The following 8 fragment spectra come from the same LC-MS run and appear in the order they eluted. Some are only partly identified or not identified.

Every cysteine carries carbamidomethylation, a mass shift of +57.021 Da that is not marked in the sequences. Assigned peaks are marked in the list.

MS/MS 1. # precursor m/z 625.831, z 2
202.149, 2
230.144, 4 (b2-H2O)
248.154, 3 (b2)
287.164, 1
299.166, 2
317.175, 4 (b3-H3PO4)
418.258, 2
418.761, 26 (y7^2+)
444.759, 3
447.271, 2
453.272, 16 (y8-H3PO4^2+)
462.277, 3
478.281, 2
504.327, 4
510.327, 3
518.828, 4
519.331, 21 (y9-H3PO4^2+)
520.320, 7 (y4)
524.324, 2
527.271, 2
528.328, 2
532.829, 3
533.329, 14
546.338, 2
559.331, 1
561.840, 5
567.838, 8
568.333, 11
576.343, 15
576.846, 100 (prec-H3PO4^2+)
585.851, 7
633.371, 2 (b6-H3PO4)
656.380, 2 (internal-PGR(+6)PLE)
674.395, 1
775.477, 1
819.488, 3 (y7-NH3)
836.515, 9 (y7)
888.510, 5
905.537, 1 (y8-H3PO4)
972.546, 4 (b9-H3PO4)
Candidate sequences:
* DK(+4)S(ph)PGR(+6)PLER(+6): 0.90
PTMs: a SILAC label on K2, phosphorylation on S3, a heavy SILAC label on R6 and a heavy SILAC label on R10 | Source protein: Citron Rho-interacting kinase (CIT, O14578) | Precursor neutral mass: 1249.647 Da | Stretches of unproven order: D1-K2, P4-R6, P7-R10

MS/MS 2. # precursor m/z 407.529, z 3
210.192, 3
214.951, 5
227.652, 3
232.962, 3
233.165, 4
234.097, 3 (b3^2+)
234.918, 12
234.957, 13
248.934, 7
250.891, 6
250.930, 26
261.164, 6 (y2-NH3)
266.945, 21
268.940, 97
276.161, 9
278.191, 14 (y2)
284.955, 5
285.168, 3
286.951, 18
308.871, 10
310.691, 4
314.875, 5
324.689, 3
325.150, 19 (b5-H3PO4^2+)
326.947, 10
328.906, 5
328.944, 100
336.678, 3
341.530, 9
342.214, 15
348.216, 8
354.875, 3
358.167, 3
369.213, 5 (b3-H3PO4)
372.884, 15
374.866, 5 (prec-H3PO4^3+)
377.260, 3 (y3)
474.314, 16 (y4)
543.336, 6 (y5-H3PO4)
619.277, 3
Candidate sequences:
* HR(+6)S(ph)LS(ph)PVPR(+6): 0.85
PTMs: a heavy SILAC label on R2, phosphorylation on S3, phosphorylation on S5 and a heavy SILAC label on R9 | Source protein: BCLAF1 and THRAP3 family member 3 (BCLAF3, A2AJT9) | Precursor neutral mass: 1219.565 Da | Stretches of unproven order: H1-S3, L4-S5, P8-R9

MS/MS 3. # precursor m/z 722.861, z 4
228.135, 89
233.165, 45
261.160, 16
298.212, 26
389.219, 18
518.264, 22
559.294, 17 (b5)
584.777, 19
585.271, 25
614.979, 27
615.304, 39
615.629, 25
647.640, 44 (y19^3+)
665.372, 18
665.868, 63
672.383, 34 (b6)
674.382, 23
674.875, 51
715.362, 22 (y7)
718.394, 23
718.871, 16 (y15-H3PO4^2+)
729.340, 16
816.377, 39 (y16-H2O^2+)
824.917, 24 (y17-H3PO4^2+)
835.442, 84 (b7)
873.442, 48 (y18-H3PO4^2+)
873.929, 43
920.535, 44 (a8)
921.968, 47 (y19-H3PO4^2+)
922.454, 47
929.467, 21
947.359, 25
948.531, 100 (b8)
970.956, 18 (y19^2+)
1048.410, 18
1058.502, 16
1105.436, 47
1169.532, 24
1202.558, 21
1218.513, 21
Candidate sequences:
* R(+6)PPSDLYLPPPDHGAPAR(+6)GS(ph)PHSEGGK(+4): 0.85
* R(+6)PPSDLYLPPPDHGAPAR(+6)GSPHS(ph)EGGK(+4): 0.05
PTMs: a heavy SILAC label on R1, a heavy SILAC label on R18, phosphorylation on S20 and a SILAC label on K27 | Source protein: Nuclear receptor corepressor 2 (NCOR2, Q9Y618) | Precursor neutral mass: 2887.415 Da | Stretches of unproven order: R1-D5, P9-S20, P21-K27

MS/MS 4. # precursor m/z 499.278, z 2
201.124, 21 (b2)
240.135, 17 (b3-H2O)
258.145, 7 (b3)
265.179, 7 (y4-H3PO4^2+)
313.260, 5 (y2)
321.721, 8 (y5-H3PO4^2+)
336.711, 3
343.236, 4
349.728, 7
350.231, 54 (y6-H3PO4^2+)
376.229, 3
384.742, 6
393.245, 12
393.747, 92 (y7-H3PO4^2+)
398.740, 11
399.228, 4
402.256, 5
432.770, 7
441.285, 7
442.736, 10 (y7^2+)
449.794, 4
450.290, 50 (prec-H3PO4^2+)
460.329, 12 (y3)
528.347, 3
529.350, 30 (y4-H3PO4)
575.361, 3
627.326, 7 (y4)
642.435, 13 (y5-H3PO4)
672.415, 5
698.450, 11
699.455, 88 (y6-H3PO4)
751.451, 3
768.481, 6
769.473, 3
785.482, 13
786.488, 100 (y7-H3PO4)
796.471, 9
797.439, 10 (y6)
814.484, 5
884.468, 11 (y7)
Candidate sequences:
* LSGLS(ph)FK(+4)R(+6): 0.99
PTMs: phosphorylation on S5, a SILAC label on K7 and a heavy SILAC label on R8 | Source protein: MARCKS-related protein (MARCKSL1, P49006) | Precursor neutral mass: 996.541 Da | Stretches of unproven order: K7-R8

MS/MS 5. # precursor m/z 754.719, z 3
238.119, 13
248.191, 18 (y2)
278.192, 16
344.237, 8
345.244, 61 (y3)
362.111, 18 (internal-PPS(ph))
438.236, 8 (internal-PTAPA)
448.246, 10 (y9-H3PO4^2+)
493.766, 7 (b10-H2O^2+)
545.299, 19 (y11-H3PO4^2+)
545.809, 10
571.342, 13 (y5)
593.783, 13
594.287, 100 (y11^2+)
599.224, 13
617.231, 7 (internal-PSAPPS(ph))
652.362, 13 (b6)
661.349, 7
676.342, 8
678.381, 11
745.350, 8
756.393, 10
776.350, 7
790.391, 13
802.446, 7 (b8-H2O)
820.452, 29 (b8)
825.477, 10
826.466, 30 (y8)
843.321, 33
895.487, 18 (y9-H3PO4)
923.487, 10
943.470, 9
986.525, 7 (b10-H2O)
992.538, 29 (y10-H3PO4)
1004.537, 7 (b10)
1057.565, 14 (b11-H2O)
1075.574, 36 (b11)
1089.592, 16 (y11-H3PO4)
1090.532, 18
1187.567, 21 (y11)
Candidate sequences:
* YSK(+4)PTAPAPSAPPS(ph)PSAPEPPK(+4): 0.85
PTMs: a SILAC label on K3, phosphorylation on S14 and a SILAC label on K22 | Source protein: Protein AF-17 (MLLT6, P55198) | Precursor neutral mass: 2261.135 Da | Stretches of unproven order: Y1-A6, P7-A8, P9-S10, P12-S14, P15-A17, P18-E19, P21-K22

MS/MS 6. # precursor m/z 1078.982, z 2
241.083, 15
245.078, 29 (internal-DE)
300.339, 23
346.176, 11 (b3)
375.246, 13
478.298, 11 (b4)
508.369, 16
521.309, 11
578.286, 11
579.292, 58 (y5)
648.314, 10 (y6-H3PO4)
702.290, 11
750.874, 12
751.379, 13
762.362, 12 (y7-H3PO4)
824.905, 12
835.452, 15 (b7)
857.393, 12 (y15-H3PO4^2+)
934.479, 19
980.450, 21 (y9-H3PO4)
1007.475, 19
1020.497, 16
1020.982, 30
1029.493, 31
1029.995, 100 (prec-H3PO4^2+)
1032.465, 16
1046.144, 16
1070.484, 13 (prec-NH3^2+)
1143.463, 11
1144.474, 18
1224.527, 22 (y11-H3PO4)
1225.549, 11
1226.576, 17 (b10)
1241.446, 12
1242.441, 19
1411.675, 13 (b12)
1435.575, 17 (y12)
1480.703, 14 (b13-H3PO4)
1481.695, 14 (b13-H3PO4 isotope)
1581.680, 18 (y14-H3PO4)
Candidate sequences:
* TPFK(+4)DEIDEFANS(ph)PSEDK(+4): 0.99
PTMs: a SILAC label on K4, phosphorylation on S13 and a SILAC label on K18 | Source protein: Chromodomain-helicase-DNA-binding protein 7 (CHD7, Q9P2D1) | Precursor neutral mass: 2155.949 Da | Stretches of unproven order: T1-F3, D5-E6, D8-F10, A11-N12, P14-K18

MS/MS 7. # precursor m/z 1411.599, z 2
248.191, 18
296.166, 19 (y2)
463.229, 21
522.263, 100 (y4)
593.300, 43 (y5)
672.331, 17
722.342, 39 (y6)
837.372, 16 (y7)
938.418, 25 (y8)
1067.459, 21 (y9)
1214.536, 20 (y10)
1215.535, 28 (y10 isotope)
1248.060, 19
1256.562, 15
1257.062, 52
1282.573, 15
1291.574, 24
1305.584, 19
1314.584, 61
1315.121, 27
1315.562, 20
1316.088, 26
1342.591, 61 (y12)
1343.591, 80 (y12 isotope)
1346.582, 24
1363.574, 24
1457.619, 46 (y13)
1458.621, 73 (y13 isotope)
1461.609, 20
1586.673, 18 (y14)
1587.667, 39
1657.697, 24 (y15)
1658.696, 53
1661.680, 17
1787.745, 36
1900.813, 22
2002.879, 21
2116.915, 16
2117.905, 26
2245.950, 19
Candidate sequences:
* GSS(ph)PGIQDTLEAEDGAFETDEAPEDR(+6): 0.55
* GSSPGIQDT(ph)LEAEDGAFETDEAPEDR(+6): 0.20
* GS(ph)SPGIQDTLEAEDGAFETDEAPEDR(+6): 0.15
Source protein: WD repeat-containing protein 3 (WDR3, Q9UNX4) | Precursor neutral mass: 2821.183 Da

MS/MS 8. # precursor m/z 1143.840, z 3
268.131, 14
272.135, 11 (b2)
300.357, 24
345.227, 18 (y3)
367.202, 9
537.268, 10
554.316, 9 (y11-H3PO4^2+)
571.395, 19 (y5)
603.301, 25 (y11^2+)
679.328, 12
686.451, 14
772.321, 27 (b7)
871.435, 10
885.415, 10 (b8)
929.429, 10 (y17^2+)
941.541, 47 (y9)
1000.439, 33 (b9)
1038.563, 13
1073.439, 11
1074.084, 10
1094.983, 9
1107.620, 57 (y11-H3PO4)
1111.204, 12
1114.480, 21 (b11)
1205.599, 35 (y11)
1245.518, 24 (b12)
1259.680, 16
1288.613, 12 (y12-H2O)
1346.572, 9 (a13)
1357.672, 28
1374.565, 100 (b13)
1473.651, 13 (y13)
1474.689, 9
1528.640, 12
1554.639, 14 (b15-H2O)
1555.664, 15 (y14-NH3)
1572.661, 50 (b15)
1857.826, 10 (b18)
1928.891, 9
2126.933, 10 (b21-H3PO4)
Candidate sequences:
* RDPSSNDIN(deam)GGMEPTPSTVS(ph)TPS(ph)PSADLLGLR: 0.90
PTMs: deamidation on N9, phosphorylation on S20 and phosphorylation on S23 | Source protein: AP-2 complex subunit alpha-1 (AP2A1, O95782) | Precursor neutral mass: 3428.498 Da | Stretches of unproven order: R1-D2, P3-D7, P14-T15, P16-T18, S20-T21, P22-S23, P24-D27, G30-R32

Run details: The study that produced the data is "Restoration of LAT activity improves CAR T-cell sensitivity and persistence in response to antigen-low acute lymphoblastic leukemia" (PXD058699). organism=Homo sapiens. Experimental condition: strain: Jurkat (CD22BBz CAR clone) co-incubated with NALM6; material: cells; time: 15 min co-incubation; extract: phosphopeptides (TiO2 and Fe-NTA enrichment); fraction: high pH fraction 6. The protease used was trypsin. Fragmentation: HCD; instrument: Q Exactive HF-X.